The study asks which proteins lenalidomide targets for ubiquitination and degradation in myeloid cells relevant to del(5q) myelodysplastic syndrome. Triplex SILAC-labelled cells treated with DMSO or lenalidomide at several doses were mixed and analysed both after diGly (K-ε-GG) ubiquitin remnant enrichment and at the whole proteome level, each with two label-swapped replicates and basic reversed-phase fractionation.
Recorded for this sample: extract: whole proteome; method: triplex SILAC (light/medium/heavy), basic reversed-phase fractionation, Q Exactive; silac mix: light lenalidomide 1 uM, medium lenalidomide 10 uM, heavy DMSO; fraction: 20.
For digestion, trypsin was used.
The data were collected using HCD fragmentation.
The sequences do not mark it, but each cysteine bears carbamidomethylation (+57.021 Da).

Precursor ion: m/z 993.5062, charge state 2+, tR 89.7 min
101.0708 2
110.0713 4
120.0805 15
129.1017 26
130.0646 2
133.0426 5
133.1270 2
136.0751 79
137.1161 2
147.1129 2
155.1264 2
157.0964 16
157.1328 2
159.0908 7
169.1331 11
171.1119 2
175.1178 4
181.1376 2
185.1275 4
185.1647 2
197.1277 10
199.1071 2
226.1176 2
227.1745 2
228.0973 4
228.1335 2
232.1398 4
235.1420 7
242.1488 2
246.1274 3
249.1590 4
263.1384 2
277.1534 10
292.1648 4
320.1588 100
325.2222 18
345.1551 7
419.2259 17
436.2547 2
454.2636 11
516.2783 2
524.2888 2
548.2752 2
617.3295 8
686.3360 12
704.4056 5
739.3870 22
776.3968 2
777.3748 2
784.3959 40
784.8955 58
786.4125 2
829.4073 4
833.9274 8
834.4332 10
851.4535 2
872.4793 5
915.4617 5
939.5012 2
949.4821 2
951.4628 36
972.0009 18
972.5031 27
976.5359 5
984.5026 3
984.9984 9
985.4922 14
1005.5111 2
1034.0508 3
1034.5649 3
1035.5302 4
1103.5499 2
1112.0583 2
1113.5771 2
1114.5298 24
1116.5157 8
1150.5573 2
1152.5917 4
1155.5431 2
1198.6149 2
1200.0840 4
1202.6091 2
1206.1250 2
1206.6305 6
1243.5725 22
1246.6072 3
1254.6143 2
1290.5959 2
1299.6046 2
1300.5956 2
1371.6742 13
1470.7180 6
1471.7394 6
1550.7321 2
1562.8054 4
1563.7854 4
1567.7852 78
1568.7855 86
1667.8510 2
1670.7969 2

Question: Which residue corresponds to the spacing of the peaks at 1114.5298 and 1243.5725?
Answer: The two peaks differ by 129.0427; this matches glutamate (E), residue mass 129.0426.

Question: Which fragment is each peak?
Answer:
immonium F	120.0805
a1	129.1017
immonium Y	136.0751
b1	157.0964
internal-VP-CO	169.1331
y1	175.1178
internal-VP	197.1277
y2	232.1398
internal-YV-CO	235.1420
internal-YV	263.1384
a2	292.1648
b2	320.1588
internal-PVK	325.2222
b3	419.2259
internal-PVKE	454.2636
b4	516.2783
internal-PVKEY	617.3295
y11²⁺	686.3360
y6	739.3870
y13²⁺	784.3959
y13²⁺ iso1	784.8955
y14²⁺	833.9274
y14²⁺ iso1	834.4332
b7	872.4793
y15²⁺	915.4617
y8	951.4628
p-H2O²⁺	984.5026
p-NH3²⁺	984.9984
p-NH3²⁺ iso1	985.4922
y9	1114.5298
y10	1243.5725
y11	1371.6742
y12	1470.7180
y13	1567.7852
y13 iso1	1568.7855

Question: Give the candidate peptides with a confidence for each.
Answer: (+43.01)-LYVPVKEYPDFNFVGR
P(correct): 99%
Close rivals: none in contention

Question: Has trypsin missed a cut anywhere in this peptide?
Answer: Uncut after K6; total 1.

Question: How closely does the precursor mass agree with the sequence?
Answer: Calculation gives m/z 993.5096, hence an error of -3.4 ppm.

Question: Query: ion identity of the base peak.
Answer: At m/z 320.1588 the ion is b2, which denotes the first 2 residues (LY), charge 1+.

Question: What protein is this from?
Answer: KH domain-containing RNA-binding protein QKI (QKI, Q96PU8), residues 86 to 101.